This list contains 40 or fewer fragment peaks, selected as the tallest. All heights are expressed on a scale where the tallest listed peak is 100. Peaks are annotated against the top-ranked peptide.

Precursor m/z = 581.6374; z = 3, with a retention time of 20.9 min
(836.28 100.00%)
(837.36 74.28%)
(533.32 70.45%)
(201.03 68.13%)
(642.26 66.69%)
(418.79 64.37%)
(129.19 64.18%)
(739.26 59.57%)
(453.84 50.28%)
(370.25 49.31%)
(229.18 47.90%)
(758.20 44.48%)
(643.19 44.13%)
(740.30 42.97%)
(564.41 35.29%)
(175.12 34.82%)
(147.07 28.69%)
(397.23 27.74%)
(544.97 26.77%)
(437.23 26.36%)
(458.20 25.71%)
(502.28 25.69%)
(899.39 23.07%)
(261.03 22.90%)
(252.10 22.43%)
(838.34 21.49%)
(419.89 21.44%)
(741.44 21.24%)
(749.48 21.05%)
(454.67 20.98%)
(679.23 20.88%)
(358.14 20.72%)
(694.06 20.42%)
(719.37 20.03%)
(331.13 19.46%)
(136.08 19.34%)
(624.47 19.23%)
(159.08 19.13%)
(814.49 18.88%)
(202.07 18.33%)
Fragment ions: 836.28: y(7); 201.03: a(2); 642.26: y(5); 418.79: y(7)++; 739.26: y(6); 370.25: y(6)++; 229.18: b(2); 758.20: y(13)++; 175.12: y(1); 397.23: b(7)++; 458.20: y(3); 358.14: b(3); 159.08: immonium W
Suggested sequence: VEEIKGHNPPPSPWR [0.99]
Modifications: none | Monoisotopic mass: 1741.8900 Da | Observed mass: 1741.890 Da | Stretches of unproven order: V1-E2, I4-H7, P11-S12, P13-W14

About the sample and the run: The analysed material came from Xenopus laevis. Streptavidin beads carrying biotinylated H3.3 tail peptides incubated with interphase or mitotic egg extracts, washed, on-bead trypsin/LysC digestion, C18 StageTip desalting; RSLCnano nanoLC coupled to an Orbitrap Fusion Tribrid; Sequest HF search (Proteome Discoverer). Conditions of this sample: material: egg extract; extract: biotinylated H3.3 N-terminal tail peptide pull-down, streptavidin beads. The peptides come from proteins digested with trypsin. The experiment used HCD for fragmentation. Fragment m/z values are accurate only to about 0.5.